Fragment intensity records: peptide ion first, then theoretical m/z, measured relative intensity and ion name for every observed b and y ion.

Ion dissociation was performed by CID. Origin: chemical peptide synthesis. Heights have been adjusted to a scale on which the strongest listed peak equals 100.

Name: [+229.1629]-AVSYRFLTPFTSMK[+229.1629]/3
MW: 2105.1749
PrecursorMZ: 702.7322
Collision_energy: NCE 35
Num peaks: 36
297.678 2 y3^2+
301.207 12 b1
376.276 86 y1
400.276 12 b2
403.740 12 b5^2+
421.736 3 y5^2+
470.262 9 y6^2+
477.274 16 b6^2+
487.308 14 b3
507.316 21 y2
520.786 5 y7^2+
533.816 16 b7^2+
577.328 9 y8^2+
584.340 17 b8^2+
594.348 41 y3
632.866 14 b9^2+
650.371 28 b4
695.396 28 y4
706.400 5 b10^2+
728.913 5 y10^2+
756.924 19 b11^2+
800.440 19 b12^2+
806.472 5 b5
810.445 10 y11^2+
842.464 16 y5
853.961 38 y12^2+
865.961 17 b13^2+
903.495 53 y13^2+
939.517 100 y6
953.541 26 b6
1040.565 9 y7
1066.625 7 b7
1153.649 3 y8
1167.672 14 b8
1300.717 5 y9
1411.794 2 b10

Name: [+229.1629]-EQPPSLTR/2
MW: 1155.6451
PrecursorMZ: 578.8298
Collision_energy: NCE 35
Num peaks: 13
175.119 10 y1
276.167 2 y2
359.213 54 b1
389.251 3 y3
476.283 2 y4
487.271 100 b2
573.336 7 y5
584.324 4 b3
670.388 86 y6
768.409 19 b5
798.447 43 y7
881.493 27 b6
982.541 24 b7

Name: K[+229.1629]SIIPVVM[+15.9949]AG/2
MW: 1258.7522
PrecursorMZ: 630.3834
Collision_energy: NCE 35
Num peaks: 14
294.112 9 y3
393.180 8 y4
434.297 1 b6^2+
445.297 2 b2
483.831 9 b7^2+
492.249 2 y5
557.349 94 b8^2+
589.301 90 y6
592.867 85 b9^2+
671.465 100 b4
702.385 5 y7
815.470 1 y8
867.586 19 b6
966.655 17 b7

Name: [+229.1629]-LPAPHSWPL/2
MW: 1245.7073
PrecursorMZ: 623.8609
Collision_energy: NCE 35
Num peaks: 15
229.155 27 y2
343.254 10 b1
373.232 25 b5^2+
415.234 14 y3
416.748 67 b6^2+
502.266 4 y4
509.787 100 b7^2+
511.344 21 b3
558.314 42 b8^2+
608.397 7 b4
736.378 6 y6
745.456 18 b5
832.488 31 b6
904.468 9 y8
1018.567 49 b7

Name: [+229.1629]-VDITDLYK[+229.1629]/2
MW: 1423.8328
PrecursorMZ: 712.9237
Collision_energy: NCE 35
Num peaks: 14
329.239 13 b1
376.276 20 y1
444.266 77 b2
539.339 21 y2
557.350 15 b3
652.423 93 y3
658.397 9 b4
767.450 16 y4
773.424 100 b5
868.498 33 y5
886.508 17 b6
981.582 49 y6
1049.572 12 b7
1096.609 29 y7

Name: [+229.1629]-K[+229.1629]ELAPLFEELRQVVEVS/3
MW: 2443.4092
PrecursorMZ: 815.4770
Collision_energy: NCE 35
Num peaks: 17
358.739 5 b2^2+
415.281 5 b3^2+
450.800 13 b4^2+
499.326 3 b5^2+
555.868 5 b6^2+
629.402 5 b7^2+
693.924 8 b8^2+
758.445 18 b9^2+
893.037 5 b11^2+
900.592 8 b4
929.541 5 y8
957.067 5 b12^2+
1006.601 31 b13^2+
1056.135 51 b14^2+
1058.584 3 y9
1120.656 100 b15^2+
1544.832 3 y13

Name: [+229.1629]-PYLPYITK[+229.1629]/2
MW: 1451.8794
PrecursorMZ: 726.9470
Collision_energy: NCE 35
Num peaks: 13
376.276 7 y1
477.323 11 y2
490.286 34 b2
590.407 6 y3
603.370 63 b3
700.423 1 b4
753.471 4 y4
850.524 100 y5
863.486 5 b5
963.608 11 y6
976.570 7 b6
1077.618 4 b7
1126.671 4 y7

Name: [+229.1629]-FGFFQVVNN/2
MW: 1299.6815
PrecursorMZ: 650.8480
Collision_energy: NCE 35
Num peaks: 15
247.104 37 y2
346.172 21 y3
377.239 5 b1
434.260 2 b2
445.241 11 y4
573.299 14 y5
581.328 9 b3
720.367 5 y6
728.397 9 b4
856.456 27 b5
867.436 1 y7
924.457 2 y8
955.524 71 b6
1054.592 100 b7
1168.635 7 b8

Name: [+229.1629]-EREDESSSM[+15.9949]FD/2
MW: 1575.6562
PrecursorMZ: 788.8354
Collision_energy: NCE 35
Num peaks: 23
281.113 6 y2
359.213 8 b1
428.149 4 y3
444.717 13 b5^2+
488.233 6 b6^2+
515.181 9 y4
531.749 10 b7^2+
575.265 21 b8^2+
602.213 6 y5
609.733 2 y10^2+
644.357 11 b3
648.782 71 b9^2+
689.245 11 y6
722.317 86 b10^2+
759.383 100 b4
818.287 12 y7
888.426 20 b5
933.314 6 y8
975.458 3 b6
1062.357 5 y9
1149.522 4 b8
1218.458 6 y10
1296.557 6 b9

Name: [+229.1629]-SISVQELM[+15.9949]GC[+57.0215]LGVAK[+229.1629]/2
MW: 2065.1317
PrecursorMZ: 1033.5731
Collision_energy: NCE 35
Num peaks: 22
376.276 80 y1
430.286 40 b2
447.313 80 y2
517.318 40 b3
603.403 60 y4
616.387 40 b4
716.487 80 y5
744.445 60 b5
873.488 100 b6
876.517 40 y6
933.539 100 y7
986.572 100 b7
1080.574 40 y8
1133.607 40 b8
1193.658 20 y9
1322.701 20 y10
1450.760 20 y11
1463.744 20 b11
1549.828 20 y12
1619.833 20 b13
1636.860 20 y13
1690.871 40 b14

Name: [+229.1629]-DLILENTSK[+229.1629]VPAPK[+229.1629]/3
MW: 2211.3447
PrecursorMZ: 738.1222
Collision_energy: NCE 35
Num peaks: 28
345.197 24 b1
376.276 20 y1
458.281 11 b2
473.328 30 y2
544.366 6 y3
549.376 4 y6^2+
571.365 11 b3
592.892 6 y7^2+
641.418 58 y4
643.416 9 y8^2+
684.449 14 b4
700.437 12 y9^2+
736.940 2 b9^2+
740.487 7 y5
764.959 8 y10^2+
786.474 59 b10^2+
813.492 10 b5
821.501 16 y11^2+
835.000 8 b11^2+
870.519 13 b12^2+
878.043 6 y12^2+
919.045 9 b13^2+
927.535 7 b6
934.585 35 y13^2+
1028.583 100 b7
1097.745 2 y6
1115.615 3 b8
1571.941 1 b10

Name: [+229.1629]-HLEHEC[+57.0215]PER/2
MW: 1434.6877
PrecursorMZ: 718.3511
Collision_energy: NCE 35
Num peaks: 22
304.162 5 y2
345.647 8 y5^2+
367.229 47 b1
373.711 3 b4^2+
401.214 16 y3
438.232 2 b5^2+
478.698 4 y7^2+
480.313 36 b2
535.240 2 y8^2+
561.245 82 y4
566.774 2 b7^2+
609.356 91 b3
631.295 54 b8^2+
690.288 31 y5
746.415 29 b4
827.346 100 y6
875.457 53 b5
956.389 45 y7
1035.488 32 b6
1069.473 80 y8
1132.541 4 b7
1261.583 49 b8

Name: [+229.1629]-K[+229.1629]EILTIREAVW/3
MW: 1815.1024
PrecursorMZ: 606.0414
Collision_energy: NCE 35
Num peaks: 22
205.097 10 y1
294.218 13 b1^2+
304.166 4 y2
358.739 100 b2^2+
415.281 52 b3^2+
471.823 23 b4^2+
504.245 2 y4
522.347 21 b5^2+
578.889 25 b6^2+
587.428 12 b1
656.939 6 b7^2+
660.346 6 y5
716.471 4 b2
721.461 8 b8^2+
756.979 52 b9^2+
773.430 8 y6
806.514 73 b10^2+
874.478 21 y7
942.639 2 b4
987.562 29 y8
1100.646 17 y9
1229.689 6 y10

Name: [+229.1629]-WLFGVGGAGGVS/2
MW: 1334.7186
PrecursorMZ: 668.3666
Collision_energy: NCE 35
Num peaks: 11
504.241 73 y7
529.334 27 b2
603.310 9 y8
676.402 27 b3
733.423 9 b4
807.400 18 y10
832.492 100 b5
889.513 18 b6
1017.572 36 b8
1074.593 18 b9
1131.615 73 b10